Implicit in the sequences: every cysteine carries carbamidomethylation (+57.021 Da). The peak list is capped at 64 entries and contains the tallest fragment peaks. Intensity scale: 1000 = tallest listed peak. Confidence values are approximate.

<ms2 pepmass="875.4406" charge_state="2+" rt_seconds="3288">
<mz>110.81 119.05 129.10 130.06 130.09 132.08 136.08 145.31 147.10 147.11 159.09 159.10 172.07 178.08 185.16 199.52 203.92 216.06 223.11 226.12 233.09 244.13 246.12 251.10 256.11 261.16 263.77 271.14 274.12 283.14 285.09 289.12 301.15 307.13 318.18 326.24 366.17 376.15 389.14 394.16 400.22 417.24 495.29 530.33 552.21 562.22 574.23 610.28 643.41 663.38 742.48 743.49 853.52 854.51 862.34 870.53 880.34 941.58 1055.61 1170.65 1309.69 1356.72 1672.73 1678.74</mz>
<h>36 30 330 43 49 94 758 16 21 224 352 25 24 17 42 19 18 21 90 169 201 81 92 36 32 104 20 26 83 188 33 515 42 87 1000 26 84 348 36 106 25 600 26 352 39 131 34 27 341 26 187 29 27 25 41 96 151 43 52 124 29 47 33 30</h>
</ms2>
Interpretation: [Acetyl]-TYSWDNAQVLLVGNK (50%) / [Acetyl]-TYSWDNAQVILVGNK (50%)
The I/L forms fit the peaks equally well.
Neutral mass: 1748.867 Da
Peak identities (first sequence):
147.11 y1
261.16 y2
318.18 y3
417.24 y4
530.33 y5
643.41 y6
742.48 y7
870.53 y8
941.58 y9
1055.61 y10
1170.65 y11
1356.72 y12
307.13 b2
394.16 b3
880.34 b7
129.10 y1-H2O
130.09 y1-NH3
244.13 y2-NH3
301.15 y3-NH3
400.22 y4-NH3
853.52 y8-NH3
289.12 b2-H2O
376.15 b3-H2O
562.22 b4-H2O
862.34 b7-H2O
366.17 a3
172.07 int GN
223.11 int YS-CO
233.09 int YS-H2O
246.12 int SW-CO
251.10 int YS
256.11 int SW-H2O
274.12 int SW
326.24 int VLL
389.14 int SWD
552.21 int YSWD
136.08 imm. Y
159.09 imm. W

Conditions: Species of origin: Homo sapiens. The digestion used trypsin. The experiment used HCD for fragmentation.